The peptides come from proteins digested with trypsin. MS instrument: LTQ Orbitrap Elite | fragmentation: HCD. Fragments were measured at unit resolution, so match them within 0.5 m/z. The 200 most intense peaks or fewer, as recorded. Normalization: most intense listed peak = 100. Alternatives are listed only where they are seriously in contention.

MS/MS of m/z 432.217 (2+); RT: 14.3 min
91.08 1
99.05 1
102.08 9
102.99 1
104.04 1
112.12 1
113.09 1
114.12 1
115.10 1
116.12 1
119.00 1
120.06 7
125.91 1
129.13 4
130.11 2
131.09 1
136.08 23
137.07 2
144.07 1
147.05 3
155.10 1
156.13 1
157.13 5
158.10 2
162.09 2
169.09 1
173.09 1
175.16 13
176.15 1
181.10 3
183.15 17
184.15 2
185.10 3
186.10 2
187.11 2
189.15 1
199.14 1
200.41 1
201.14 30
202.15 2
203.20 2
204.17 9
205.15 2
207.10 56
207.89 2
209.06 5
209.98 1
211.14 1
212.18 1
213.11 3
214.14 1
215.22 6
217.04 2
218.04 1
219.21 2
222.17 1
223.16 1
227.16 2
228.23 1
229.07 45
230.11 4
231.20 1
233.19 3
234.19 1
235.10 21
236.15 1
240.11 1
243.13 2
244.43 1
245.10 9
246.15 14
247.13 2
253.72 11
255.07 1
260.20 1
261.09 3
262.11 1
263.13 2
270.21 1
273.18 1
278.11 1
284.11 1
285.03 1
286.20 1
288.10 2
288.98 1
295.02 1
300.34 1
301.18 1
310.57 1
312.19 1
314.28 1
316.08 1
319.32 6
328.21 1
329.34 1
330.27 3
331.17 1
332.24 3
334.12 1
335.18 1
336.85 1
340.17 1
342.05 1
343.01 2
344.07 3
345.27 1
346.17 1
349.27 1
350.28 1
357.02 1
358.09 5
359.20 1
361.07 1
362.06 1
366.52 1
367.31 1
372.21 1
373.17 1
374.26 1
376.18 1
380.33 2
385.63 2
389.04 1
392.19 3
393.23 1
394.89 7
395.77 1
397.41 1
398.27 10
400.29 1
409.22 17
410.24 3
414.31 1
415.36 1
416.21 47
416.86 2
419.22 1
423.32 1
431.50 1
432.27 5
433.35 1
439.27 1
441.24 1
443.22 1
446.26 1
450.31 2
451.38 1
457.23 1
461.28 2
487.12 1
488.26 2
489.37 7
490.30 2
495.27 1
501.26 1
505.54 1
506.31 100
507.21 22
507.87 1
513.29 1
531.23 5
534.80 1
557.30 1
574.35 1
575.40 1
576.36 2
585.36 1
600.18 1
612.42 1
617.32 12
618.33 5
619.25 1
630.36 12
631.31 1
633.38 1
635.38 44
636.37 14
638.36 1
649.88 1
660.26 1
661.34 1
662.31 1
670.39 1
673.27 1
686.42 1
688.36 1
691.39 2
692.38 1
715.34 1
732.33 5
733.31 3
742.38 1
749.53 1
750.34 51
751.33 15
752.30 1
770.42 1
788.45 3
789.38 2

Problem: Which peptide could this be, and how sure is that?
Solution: LDEPYAR
How sure: firm

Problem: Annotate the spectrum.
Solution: 175.16 (y1), 246.15 (y2), 409.22 (y3), 506.31 (y4), 253.72 (y4++), 635.38 (y5), 750.34 (y6), 229.07 (b2), 358.09 (b3), 157.13 (y1-H2O), 392.19 (y3-NH3), 617.32 (y5-H2O), 732.33 (y6-H2O), 201.14 (a2), 136.08 (imm Y), 359.20 (b3 iso1), 393.23 (y3-NH3 iso1), 410.24 (y3 iso1), 507.21 (y4 iso1), 636.37 (y5 iso1), 751.33 (y6 iso1)

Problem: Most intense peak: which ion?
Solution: At m/z 506.31 the ion is y4, which denotes the last 4 residues (PYAR), charge 1+.

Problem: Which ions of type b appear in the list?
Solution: b2 and b3.

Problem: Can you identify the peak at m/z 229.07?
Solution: The signal at m/z 229.07 corresponds to b2, namely the first 2 residues (LD), charge 1+.